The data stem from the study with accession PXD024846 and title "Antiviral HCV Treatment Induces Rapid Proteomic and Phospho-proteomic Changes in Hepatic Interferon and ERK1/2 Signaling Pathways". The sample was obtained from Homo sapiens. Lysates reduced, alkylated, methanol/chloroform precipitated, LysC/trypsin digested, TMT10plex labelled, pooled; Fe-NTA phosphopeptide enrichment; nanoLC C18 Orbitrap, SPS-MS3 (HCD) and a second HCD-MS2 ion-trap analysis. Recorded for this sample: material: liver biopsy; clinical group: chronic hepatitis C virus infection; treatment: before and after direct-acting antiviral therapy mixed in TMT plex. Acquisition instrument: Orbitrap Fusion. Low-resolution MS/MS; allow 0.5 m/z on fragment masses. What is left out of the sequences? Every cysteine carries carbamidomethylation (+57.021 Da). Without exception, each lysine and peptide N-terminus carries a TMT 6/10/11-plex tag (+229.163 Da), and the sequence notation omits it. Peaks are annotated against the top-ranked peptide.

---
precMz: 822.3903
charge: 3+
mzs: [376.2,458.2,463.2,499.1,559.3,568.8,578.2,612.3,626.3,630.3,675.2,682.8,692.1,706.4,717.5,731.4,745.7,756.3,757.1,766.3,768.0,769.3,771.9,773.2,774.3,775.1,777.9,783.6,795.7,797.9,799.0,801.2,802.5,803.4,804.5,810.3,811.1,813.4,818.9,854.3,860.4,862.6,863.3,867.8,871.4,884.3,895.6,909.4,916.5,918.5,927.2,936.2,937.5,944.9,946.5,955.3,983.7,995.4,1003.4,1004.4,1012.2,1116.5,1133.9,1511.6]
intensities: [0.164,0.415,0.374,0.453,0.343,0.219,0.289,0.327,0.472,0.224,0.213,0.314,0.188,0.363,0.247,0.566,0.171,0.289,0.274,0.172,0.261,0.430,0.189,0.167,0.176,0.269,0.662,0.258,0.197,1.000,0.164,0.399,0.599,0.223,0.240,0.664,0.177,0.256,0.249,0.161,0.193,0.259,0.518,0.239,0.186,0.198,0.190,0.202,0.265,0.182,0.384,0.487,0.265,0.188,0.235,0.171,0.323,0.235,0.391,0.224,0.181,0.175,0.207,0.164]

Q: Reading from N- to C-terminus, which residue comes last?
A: Arginine, written R.

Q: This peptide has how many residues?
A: Its length is 21 residues.

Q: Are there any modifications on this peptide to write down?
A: The answer is yes: phosphorylation on S5.

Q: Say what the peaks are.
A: 458.2 -> y4, 559.3 -> y5, 630.3 -> y6, 731.4 -> y7, 802.5 -> y8, 916.5 -> y9, 1003.4 -> y10, 1116.5 -> y11, 675.2 -> b10^2, 867.8 -> b14^2, 918.5 -> b15^2, 568.8 -> b9-H3PO4^2, 626.3 -> b10-H3PO4^2, 682.8 -> b11-H3PO4^2, 766.3 -> b12-H2O^2, 783.6 -> b13-H3PO4^2, 818.9 -> b14-H3PO4^2, 909.4 -> b15-H2O^2, 944.9 -> b16-H2O^2, 803.4 -> y8 isotope

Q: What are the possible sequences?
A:
1. EAGLS(+79.97)QSHDDLSNATATPSVR - 85%
2. EAGLSQS(+79.97)HDDLSNATATPSVR - 15%
Localization is not certain.

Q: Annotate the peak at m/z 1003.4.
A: m/z 1003.4 represents y10, namely the last 10 residues (SNATATPSVR), charge 1+.

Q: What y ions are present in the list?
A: y4, y5, y6, y7, y8, y9, y10 and y11.

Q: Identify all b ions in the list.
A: b10, b14 and b15.